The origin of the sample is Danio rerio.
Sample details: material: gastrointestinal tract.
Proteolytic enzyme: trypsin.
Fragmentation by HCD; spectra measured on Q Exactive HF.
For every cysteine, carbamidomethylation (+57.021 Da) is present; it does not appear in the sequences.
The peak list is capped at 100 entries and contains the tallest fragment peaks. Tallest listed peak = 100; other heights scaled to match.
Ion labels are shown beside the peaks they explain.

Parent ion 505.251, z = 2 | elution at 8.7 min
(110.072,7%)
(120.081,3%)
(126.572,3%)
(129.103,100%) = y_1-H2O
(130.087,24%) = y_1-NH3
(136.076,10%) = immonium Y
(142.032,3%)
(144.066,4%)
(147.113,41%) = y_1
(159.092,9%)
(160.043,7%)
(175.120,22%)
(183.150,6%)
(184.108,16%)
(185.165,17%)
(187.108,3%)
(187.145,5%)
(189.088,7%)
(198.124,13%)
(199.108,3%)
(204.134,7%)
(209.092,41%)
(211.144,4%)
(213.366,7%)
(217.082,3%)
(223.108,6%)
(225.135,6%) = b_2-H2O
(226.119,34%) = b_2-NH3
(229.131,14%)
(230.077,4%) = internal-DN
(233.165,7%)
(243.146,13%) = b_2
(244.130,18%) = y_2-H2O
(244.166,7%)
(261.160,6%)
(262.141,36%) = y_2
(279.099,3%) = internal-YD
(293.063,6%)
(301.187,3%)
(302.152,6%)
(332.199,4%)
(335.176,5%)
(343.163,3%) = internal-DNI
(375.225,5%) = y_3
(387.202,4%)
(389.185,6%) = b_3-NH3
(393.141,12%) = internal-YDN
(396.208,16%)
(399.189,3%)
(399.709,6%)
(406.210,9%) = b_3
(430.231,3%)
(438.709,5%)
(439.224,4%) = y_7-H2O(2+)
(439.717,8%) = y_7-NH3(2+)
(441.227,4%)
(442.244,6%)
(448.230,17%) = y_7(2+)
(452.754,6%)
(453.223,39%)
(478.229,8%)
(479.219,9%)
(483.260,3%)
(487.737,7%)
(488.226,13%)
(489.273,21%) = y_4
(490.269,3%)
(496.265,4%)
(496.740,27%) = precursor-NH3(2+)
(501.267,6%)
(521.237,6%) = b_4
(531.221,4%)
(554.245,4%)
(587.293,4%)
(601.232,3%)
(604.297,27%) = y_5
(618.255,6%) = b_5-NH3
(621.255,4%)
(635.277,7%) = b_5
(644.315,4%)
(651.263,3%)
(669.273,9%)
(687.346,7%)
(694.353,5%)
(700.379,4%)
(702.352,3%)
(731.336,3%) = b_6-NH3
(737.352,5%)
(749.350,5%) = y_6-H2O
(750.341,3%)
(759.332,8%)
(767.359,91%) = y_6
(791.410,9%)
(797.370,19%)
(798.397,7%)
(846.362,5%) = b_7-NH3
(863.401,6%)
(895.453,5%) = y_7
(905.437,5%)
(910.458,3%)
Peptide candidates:
* NKYDNIDK [firm]
Molecular formula: C43H68N12O16; Source protein: Guanidinoacetate N-methyltransferase (gamt, Q71N41); Protein's organism: Danio rerio; Observed mass: 1008.487 Da; Stretches of unproven order: none